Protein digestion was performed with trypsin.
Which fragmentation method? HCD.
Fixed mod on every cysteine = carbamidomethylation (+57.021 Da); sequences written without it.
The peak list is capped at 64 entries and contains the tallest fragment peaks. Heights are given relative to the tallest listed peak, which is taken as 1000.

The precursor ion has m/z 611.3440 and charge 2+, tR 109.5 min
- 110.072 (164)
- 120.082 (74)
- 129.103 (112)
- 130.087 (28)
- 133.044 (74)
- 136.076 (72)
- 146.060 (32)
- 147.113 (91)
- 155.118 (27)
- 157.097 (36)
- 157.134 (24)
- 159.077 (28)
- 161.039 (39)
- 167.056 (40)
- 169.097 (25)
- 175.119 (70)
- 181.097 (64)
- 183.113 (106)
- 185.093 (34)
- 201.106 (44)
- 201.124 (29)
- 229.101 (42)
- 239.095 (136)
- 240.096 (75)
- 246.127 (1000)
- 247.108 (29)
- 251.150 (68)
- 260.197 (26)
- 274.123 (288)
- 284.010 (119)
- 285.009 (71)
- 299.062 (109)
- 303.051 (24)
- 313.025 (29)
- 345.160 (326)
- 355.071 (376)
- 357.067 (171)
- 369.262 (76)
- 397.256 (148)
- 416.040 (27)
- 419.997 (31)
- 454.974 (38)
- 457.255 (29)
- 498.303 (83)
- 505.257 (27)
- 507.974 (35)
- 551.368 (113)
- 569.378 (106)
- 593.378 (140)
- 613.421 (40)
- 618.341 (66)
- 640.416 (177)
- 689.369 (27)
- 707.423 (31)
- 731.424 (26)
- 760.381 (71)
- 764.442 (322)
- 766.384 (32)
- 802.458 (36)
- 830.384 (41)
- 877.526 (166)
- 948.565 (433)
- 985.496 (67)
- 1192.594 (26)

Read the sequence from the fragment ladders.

At charge 2+, a precursor m/z of 611.3440 gives a neutral mass of 1220.673 Da.

y ladder, starting at 19.018 for water plus a proton, read from the C-terminus:
y1 147.113: +128.095 = K
y2 260.197: +113.084 = L/I
y3 397.256: +137.059 = H
y5 593.378: +196.122 = a gap (could be P + V, in either order)
y6 707.423: +114.045 = N
y7 764.442: +57.019 = G
y8 877.526: +113.084 = L/I
y9 948.565: +71.039 = A
MH+ exceeds the last y ion by 273.12, corresponding to a gap (could be C(+57.02) + L/I, or S + W, in either order)

With a proton (1.007) as the starting point, the b ladder from the N-terminus reads:
b2 274.123: +273.116 = a gap (could be C(+57.02) + L/I, or S + W, in either order)
b3 345.160: +71.037 = A

These singly charged ions give only part of the sequence: (273.116 Da)ALGN(196.122 Da)HLK. L = Leu or Ile.

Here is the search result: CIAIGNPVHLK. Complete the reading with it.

C[Carbamidomethyl]I accounts for the 273.116 gap (calc. 273.115).
PV accounts for the 196.122 gap (calc. 196.121).
Total: 1220.670 Da calculated, 1220.673 Da from the precursor.

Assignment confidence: 99%
Matched peaks:
- immonium H, 110.072
- y1-H2O, 129.103
- y1-NH3, 130.087
- a1, 133.044
- y1, 147.113
- a2, 246.127
- internal-HL, 251.150
- y2, 260.197
- b2, 274.123
- b3, 345.160
- y3, 397.256
- y5, 593.378
- y6, 707.423
- y7, 764.442
- y8, 877.526
- y9, 948.565